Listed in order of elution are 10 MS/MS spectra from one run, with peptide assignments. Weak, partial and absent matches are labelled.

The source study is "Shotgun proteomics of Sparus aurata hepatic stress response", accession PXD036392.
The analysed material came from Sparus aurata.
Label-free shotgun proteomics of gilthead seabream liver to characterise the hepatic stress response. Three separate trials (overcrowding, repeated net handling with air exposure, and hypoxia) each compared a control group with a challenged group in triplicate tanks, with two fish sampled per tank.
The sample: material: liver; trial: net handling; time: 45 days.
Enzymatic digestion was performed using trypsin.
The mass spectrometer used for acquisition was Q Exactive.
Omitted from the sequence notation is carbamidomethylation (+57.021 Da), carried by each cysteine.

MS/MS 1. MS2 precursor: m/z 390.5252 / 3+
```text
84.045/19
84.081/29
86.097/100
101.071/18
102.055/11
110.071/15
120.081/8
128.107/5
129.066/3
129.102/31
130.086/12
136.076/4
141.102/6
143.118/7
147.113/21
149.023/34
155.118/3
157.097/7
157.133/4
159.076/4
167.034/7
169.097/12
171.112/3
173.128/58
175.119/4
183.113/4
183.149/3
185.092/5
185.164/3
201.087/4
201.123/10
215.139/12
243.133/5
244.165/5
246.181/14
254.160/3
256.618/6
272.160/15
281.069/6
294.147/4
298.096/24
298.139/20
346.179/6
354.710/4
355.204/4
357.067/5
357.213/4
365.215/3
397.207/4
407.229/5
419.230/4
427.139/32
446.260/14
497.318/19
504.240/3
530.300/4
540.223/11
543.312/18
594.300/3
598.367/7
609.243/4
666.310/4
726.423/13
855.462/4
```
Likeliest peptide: CHELSPAEVK (very high, 99%)
Formula: C49H80N14O17S | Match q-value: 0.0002 | Taxon: Sparus aurata | Observed mass: 1168.554 Da
Peak identities: y(1) = 147.113, y(2) = 246.181, y(4) = 446.260, y(5) = 543.312, y(5)(2+) = 272.160, b(2) = 298.096, b(3) = 427.139, b(4) = 540.223, y(1)-H2O = 129.102, y(1)-NH3 = 130.086, y(3)-H2O = 357.213, b(5)-H2O = 609.243, internal PAE = 298.139, internal PAEV = 397.207, immonium E-H2O = 84.045, immonium K-NH3 = 84.081, immonium L/I = 86.097, immonium E = 102.055, immonium H = 110.071
Likely co-fragmented peptide: TVLEQTPRPK/3 at m/z 390.23, with b(2) = 201.123, y(2) = 244.165, y(4) = 497.318, y(5) = 598.367, y(6) = 726.423, y(7) = 855.462

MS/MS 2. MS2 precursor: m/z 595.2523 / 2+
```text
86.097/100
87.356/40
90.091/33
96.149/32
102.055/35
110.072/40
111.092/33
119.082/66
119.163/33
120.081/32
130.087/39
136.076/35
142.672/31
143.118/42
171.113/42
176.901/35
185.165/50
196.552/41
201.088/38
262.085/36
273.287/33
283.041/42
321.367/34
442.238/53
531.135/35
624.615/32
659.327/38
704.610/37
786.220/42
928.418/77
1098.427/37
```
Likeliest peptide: TCCTLDYTR (low, 60%)
Observed mass: 1188.490 Da
Peak identities: y(7) = 928.418, b(2) = 262.085, immonium L/I = 86.097, immonium Y = 136.076

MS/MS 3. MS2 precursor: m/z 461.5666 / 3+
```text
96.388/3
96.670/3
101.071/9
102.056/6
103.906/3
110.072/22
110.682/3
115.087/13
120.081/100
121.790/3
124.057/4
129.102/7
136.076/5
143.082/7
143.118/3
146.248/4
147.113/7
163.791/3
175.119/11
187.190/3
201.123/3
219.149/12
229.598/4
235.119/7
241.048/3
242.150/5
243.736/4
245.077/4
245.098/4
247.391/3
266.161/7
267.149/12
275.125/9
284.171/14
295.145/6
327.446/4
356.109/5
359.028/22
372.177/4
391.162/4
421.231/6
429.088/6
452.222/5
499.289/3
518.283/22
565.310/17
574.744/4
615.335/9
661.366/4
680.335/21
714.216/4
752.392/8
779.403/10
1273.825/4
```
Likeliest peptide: FFQDEVVPHHK (very high, 99%)
Formula: C65H91N17O17 | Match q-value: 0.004 | Taxon: Sparus aurata | Observed mass: 1381.678 Da
Peak identities: y(1) = 147.113, y(2) = 284.171, y(3) = 421.231, y(4) = 518.283, b(2) = 295.145, y(1)-H2O = 129.102, y(2)-H2O = 266.161, a(2) = 267.149, internal PHH = 372.177, internal FQD = 391.162, immonium Q = 101.071, immonium E = 102.056, immonium H = 110.072, immonium F = 120.081

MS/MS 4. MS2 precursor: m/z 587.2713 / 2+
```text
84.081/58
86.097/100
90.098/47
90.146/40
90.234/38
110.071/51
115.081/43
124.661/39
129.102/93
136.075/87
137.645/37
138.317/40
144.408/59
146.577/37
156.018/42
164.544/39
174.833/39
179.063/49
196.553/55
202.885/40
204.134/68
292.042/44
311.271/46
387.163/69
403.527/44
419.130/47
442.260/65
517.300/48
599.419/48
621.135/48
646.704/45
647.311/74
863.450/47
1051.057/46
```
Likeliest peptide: RDDIFYCGK (high, 90%)
Formula: C51H76N14O16S | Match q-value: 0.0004 | Taxon: Sparus aurata | Observed mass: 1172.528 Da
Peak identities: y(2) = 204.134, b(3) = 387.163, b(5) = 647.311, y(1)-H2O = 129.102, immonium K-NH3 = 84.081, immonium L/I = 86.097, immonium Y = 136.075

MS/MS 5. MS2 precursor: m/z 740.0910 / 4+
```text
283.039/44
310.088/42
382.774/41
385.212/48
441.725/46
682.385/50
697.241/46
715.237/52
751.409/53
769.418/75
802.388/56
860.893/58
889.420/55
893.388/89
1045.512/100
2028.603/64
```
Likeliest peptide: TGGKPVAASMCIGPEGDM[+15.9949]HGVSPAECAVR (low, 45%); else TGGKPVAASM[+15.9949]CIGPEGDMHGVSPAECAVR (very low, 10%)
Observed mass: 2956.335 Da
Peak identities for the leading candidate: y(7) = 802.388, y(8) = 889.420, y(10) = 1045.512, b(8) = 682.385, b(9) = 769.418, b(9)(2+) = 385.212, b(9)-H2O = 751.409, b(10)-H2O(2+) = 441.725

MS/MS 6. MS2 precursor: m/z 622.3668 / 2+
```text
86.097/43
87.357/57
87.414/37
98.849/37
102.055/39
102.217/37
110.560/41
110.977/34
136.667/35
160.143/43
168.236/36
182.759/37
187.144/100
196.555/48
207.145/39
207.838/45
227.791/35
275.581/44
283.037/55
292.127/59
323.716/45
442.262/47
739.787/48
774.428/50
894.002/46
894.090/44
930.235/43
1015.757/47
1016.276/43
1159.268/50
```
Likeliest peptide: TLAALPTTSLQK (low, 60%)
Observed mass: 1242.719 Da
Peak identities: y(7) = 774.428, a(2) = 187.144, immonium L/I = 86.097

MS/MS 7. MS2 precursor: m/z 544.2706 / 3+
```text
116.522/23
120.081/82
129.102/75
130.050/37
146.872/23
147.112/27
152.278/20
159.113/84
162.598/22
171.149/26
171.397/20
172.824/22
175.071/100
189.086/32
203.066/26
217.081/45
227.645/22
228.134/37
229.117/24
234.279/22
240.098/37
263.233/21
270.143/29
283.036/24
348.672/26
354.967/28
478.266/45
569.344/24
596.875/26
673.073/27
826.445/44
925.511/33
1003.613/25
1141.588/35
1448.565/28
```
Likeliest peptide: DSTSVSEVQEFFKK (high, 90%)
Formula: C72H111N17O26 | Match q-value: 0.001 | Taxon: Sparus aurata | Observed mass: 1629.790 Da
Peak identities: y(1) = 147.112, y(4) = 569.344, y(6) = 826.445, y(7) = 925.511, y(9) = 1141.588, b(2) = 203.066, y(1)-H2O = 129.102, a(2) = 175.071, immonium F = 120.081

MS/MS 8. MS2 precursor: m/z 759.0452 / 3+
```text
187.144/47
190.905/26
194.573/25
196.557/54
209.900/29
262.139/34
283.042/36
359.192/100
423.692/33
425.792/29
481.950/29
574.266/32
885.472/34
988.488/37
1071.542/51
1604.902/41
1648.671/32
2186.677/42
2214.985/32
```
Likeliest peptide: TGRGEIASLADQFQDDLVPDK (low, 60%)
Observed mass: 2274.114 Da
Peak identities: y(2) = 262.139, y(3) = 359.192, b(9) = 885.472, b(11) = 1071.542

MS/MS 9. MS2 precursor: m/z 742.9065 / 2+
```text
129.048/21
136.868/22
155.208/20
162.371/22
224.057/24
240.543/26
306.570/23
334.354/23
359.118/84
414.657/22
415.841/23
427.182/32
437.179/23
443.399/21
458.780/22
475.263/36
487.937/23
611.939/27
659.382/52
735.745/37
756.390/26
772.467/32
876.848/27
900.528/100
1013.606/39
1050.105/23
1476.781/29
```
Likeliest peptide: DDQLIQLAISNVR (very high, 99%)
Formula: C63H109N19O22 | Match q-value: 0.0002 | Taxon: Sparus aurata | Observed mass: 1483.798 Da
Peak identities: y(4) = 475.263, y(6) = 659.382, y(7) = 772.467, y(8) = 900.528, y(9) = 1013.606, b(3) = 359.118

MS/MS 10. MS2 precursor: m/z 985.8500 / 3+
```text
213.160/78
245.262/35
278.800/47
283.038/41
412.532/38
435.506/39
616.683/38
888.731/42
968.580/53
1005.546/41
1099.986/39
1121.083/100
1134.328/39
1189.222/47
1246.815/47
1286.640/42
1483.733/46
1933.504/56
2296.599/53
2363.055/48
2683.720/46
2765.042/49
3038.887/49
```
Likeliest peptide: VLATGCIPLTM[+15.9949]GGDHTIAYPILQAVAEK (low, 60%)
Observed mass: 2954.528 Da
Peak identities: y(9) = 968.580, y(21)(2+) = 1121.083, b(2) = 213.160